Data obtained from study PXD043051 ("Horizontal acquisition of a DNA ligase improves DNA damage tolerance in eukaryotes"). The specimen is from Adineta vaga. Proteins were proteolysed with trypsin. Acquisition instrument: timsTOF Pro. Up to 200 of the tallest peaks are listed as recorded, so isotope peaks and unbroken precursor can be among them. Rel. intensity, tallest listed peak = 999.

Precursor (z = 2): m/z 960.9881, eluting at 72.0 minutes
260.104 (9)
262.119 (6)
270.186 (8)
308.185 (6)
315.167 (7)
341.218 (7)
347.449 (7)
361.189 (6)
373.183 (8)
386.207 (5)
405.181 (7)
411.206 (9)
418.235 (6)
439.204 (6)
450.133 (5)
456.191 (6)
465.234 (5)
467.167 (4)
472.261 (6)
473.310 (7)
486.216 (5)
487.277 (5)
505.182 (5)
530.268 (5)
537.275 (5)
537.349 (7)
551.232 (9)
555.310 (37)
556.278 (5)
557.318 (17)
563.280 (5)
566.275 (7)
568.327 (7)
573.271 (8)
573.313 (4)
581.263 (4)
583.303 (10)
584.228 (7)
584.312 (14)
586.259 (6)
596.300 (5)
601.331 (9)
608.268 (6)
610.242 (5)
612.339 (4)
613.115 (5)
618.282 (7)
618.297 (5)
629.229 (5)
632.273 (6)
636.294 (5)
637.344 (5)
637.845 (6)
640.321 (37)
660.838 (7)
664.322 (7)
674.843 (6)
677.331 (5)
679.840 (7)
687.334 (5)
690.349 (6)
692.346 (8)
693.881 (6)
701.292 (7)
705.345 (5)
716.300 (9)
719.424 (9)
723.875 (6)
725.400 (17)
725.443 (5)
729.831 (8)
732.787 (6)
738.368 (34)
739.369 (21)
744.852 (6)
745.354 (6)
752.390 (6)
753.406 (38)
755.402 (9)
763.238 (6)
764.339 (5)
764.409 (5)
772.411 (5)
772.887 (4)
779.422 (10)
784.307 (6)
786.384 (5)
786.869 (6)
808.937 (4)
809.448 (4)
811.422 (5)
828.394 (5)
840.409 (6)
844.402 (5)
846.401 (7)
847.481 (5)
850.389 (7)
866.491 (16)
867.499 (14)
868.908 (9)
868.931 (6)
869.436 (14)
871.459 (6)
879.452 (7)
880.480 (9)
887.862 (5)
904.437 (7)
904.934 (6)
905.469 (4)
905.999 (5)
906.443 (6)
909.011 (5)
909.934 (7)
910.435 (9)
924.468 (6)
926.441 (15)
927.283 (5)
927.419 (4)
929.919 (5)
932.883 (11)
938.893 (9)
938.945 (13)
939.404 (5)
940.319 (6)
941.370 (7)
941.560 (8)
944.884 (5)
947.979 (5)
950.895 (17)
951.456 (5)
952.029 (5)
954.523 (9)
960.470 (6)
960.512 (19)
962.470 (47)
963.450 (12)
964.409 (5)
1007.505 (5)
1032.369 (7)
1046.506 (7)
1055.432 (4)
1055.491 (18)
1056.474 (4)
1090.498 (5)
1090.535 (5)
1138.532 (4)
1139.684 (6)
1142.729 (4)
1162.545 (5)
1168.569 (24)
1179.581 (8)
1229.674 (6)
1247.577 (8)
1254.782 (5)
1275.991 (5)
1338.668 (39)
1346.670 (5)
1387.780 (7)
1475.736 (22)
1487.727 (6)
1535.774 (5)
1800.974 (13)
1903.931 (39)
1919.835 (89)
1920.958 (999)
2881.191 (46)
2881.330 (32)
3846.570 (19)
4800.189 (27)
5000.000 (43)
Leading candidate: LANFHGIIESFEQYPR
Posterior probability: 0.90
Alternative assignments: none close
Molecular formula: C89H129N23O25; Precursor error: +4.5 ppm; Share of listed intensity explained: 50%; Bonds covered: 10 of 15; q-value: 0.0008
Peaks accounted for: 692.346 [y_5] | 926.441 [y_7] | 1055.491 [y_8] | 1168.569 [y_9] | 1338.668 [y_11] | 1475.736 [y_12] | 738.368 [y_12^2] | 868.931 [y_14^2] | 904.437 [y_15^2] | 583.303 [b_5] | 640.321 [b_6] | 753.406 [b_7] | 866.491 [b_8] | 679.840 [b_12^2] | 660.838 [y_11-H2O^2] | 566.275 [b_5-NH3] | 1920.958 [p] | 867.499 [b_8 iso1] | 904.934 [y_15^2 iso1]